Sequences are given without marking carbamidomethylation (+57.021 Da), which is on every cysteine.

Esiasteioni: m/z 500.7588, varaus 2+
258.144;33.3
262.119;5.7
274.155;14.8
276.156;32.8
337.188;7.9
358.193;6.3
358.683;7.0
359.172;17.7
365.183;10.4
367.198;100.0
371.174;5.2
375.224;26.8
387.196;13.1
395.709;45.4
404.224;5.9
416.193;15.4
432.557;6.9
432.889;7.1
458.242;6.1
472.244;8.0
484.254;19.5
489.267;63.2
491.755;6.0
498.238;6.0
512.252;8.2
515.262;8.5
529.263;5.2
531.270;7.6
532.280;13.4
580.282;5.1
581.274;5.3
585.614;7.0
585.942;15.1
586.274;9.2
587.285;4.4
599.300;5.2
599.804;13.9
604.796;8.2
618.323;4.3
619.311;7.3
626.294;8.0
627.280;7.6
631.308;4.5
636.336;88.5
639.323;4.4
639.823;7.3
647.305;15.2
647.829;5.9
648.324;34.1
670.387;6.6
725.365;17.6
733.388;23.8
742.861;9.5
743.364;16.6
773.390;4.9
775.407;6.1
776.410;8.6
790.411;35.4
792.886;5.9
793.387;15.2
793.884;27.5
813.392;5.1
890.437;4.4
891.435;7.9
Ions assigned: 276.156 y2 +EK; 375.224 y3 +V; 489.267 y4 +N; 636.336 y5 +F; 733.388 y6 +P; 367.198 y6++; 790.411 y7 +G; 395.709 y7++; 365.183 b4; 512.252 b5 +F; 626.294 b6 +N; 725.365 b7 +V; 258.144 y2-H2O; 472.244 y4-NH3; 618.323 y5-H2O; 619.311 y5-NH3; 358.683 y6-NH3++; 773.390 y7-NH3; 387.196 y7-NH3++; 337.188 a4; 484.254 a5; 491.755 precursor-H2O++; 262.119 FN internal; 359.172 PFN internal; 416.193 GPFN internal; 458.242 PFNV internal; 587.285 PFNVE internal
First choice: (pyro)-QVGPFNVEK
Confidence in the match: 99%
Calculated monoisotopic mass: 999.5025 Da | Mass error: +0.5 ppm | Matched intensity: 64% | Measured neutral mass: 999.503 Da

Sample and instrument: Taxonomy: Myxococcus xanthus. Conditions of this sample: material: cells; treatment: biotin 100 µM and cephalexin 35 µg/ml; time: 4 h; medium: 1% CTT liquid medium; extract: streptavidin enrichment of biotinylated proteins, on-bead tryptic digest. Enzymatic digestion was performed using trypsin. The instrument was Orbitrap Exploris 480, and the fragmentation method was HCD.